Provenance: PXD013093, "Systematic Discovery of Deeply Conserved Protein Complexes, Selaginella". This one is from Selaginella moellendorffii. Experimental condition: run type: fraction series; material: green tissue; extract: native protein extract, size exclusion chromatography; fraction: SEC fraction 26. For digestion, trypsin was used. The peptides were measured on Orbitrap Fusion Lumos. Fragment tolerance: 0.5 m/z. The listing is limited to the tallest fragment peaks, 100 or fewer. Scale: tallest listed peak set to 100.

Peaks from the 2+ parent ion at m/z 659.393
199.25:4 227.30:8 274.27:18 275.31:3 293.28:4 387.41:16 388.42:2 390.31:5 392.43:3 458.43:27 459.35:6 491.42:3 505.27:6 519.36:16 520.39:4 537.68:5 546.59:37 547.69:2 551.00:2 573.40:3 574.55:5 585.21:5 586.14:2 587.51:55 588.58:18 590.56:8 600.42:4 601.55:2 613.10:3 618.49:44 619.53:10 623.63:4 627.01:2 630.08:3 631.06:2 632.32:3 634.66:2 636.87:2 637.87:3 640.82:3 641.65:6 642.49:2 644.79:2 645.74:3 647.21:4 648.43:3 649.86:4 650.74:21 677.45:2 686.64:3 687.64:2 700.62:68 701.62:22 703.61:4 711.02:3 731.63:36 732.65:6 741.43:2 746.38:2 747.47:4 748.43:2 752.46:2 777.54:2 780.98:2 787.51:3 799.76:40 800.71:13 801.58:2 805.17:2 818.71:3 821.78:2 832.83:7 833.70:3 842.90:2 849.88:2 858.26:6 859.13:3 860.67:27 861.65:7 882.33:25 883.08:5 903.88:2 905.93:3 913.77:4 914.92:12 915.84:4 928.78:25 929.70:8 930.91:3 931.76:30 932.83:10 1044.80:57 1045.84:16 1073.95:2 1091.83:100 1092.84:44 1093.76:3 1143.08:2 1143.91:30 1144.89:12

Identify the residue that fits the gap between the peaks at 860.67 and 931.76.
A gap of 71.09 fits alanine (A), residue mass 71.04.

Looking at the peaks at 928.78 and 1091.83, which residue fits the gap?
A gap of 163.05 fits tyrosine (Y), residue mass 163.06.

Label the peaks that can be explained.
274.27,y2
387.41,y3
458.43,y4
587.51,y5
700.62,y6
799.76,y7
928.78,y8
1091.83,y9
546.59,y9++
227.30,b2
519.36,b4
618.49,b5
731.63,b6
860.67,b7
931.76,b8
1044.80,b9
1143.91,b10
913.77,b8-H2O
491.42,a4
590.56,a5
703.61,a6
650.74,p-H2O++
388.42,y3 iso1
459.35,y4 iso1
520.39,b4 iso1
588.58,y5 iso1
619.53,b5 iso1
701.62,y6 iso1
732.65,b6 iso1
800.71,y7 iso1
861.65,b7 iso1
929.70,y8 iso1
932.83,b8 iso1
1045.84,b9 iso1
1092.84,y9 iso1
1144.89,b10 iso1

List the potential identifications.
LIYEVLEALVR (firm)